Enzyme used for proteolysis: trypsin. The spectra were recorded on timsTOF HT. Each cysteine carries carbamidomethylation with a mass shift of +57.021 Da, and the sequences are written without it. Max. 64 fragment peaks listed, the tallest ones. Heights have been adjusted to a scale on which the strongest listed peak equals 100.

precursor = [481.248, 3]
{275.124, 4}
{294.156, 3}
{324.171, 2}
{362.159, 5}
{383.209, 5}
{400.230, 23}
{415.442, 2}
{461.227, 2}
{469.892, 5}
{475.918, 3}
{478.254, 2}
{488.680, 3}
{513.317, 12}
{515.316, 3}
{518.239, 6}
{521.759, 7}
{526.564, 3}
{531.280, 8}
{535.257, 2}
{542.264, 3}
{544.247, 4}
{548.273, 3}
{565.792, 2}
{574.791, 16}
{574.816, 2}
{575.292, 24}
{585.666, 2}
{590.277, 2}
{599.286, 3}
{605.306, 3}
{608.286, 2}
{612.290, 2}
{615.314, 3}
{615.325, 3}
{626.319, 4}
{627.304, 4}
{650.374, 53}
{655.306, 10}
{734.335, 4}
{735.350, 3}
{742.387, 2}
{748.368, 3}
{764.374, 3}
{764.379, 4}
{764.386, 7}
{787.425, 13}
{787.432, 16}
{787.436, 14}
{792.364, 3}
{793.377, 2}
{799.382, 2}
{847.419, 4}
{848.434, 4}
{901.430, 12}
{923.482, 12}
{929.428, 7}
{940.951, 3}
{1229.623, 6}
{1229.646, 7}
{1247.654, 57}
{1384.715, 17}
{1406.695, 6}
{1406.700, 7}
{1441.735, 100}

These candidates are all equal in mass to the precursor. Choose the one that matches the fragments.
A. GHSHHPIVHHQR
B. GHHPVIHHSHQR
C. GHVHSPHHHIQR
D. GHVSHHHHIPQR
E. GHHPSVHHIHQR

Candidate D: GHVSHHHHIPQR.

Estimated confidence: 0.99
Peak identities: 400.230 y3, 513.317 y4, 650.374 y5, 787.432 y6, 531.280 y8 2+, 574.791 y9 2+, 1247.654 y10, 1384.715 y11, 294.156 b3, 655.306 b6, 792.364 b7, 929.428 b8, 521.759 b9 2+, 383.209 y3-NH3, 565.792 y9-H2O 2+, 1229.646 y10-H2O, 615.325 y10-H2O 2+, 764.374 a7, 901.430 a8, 1441.735 precursor, 275.124 HH internal, 362.159 SHH internal, 461.227 HVSH internal